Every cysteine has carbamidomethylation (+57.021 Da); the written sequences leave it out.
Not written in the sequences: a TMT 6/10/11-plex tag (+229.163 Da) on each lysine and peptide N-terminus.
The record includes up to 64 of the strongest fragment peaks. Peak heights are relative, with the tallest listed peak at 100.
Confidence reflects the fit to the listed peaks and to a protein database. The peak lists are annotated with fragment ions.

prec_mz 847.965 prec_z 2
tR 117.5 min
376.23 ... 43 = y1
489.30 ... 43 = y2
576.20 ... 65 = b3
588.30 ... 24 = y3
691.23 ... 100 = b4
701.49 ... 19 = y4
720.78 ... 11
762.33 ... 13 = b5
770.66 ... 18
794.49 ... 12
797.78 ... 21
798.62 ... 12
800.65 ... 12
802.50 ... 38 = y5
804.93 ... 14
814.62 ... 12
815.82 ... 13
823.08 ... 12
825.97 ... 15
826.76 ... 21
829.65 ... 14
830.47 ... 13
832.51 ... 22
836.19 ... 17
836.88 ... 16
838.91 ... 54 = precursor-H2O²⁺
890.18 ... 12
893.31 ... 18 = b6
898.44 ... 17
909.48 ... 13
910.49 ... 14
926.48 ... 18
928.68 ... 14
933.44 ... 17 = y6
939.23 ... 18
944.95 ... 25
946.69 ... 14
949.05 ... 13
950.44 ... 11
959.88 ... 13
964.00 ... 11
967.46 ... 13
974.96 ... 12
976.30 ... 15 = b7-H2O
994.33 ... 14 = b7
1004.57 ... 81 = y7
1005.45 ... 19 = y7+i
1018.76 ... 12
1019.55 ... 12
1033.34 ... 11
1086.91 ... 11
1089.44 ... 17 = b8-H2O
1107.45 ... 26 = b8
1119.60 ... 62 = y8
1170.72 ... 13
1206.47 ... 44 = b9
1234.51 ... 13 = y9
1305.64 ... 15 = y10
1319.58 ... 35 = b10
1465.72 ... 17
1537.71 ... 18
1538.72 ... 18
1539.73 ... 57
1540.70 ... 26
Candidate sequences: {"CADDAMTLVLK": 0.99}
Modifications: only the fixed ones; Chemical formula: C67[13C]8H129N15[15N]2O22S2; Monoisotopic mass: 1693.9149 Da; Intensity explained: 54%; Cleavages seen: 10 of 10; Protein match: Endoglin (ENG, P17813); Stretches of unproven order: none

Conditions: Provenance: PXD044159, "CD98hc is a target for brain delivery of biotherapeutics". The material is from Homo sapiens. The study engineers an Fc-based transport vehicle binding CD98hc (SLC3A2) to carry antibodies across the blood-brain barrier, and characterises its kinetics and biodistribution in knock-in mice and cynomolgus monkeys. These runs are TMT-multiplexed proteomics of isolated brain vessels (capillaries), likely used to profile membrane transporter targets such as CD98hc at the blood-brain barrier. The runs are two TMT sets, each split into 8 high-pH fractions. Brain capillaries lysed in DDM buffer, sonicated, reduced/alkylated, TCA-precipitated, LysC/trypsin digested, TMT 10-plex labelled, pooled, high-pH reversed-phase fractionated into 8 fractions; LC-MS2/MS3 on Orbitrap Fusion. Enzymatic digestion was performed using trypsin. Instrument: Orbitrap Fusion (fragmentation by CID). Fragment masses are of low resolution, good to about 0.5 m/z.